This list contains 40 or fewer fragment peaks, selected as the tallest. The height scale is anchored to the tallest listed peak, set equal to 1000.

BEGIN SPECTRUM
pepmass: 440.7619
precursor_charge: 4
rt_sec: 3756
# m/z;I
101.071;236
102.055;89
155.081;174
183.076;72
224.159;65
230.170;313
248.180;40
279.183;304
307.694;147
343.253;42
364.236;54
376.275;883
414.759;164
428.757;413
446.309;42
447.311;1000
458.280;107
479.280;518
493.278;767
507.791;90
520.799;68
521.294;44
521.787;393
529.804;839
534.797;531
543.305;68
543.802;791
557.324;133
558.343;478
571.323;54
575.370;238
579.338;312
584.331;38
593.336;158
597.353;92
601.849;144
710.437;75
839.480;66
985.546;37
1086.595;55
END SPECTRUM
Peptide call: (tmt)-LDRLEETVQAK(tmt)
Assignment confidence: very strong
Precursor error: -3.4 ppm | Share of listed intensity explained: 66% | Protein's organism: Mus musculus
Fragment ions: 447.31 is y2 | 376.28 is y1 | 543.80 is b7++ | 493.28 is b6++ | 534.80 is b7-H2O++ | 558.34 is y3-NH3 | 428.76 is b5++ | 230.17 is tag ion | 575.37 is y3 | 101.07 is immonium Q | 593.34 is b8++ | 307.69 is b3++ | 458.28 is b2 | 597.35 is b3-NH3 | 102.06 is immonium E | 710.44 is b4-NH3 | 839.48 is b5-NH3 | 224.16 is y2++ | 1086.60 is b7 | 364.24 is b4++ | 343.25 is b1 | 584.33 is b8-H2O++ | 985.55 is b6

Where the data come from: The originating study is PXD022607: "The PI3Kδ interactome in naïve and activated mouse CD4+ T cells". Taxon: Mus musculus. Digestion of the proteins employed trypsin. Acquisition details: instrument Q Exactive Plus, fragmentation HCD.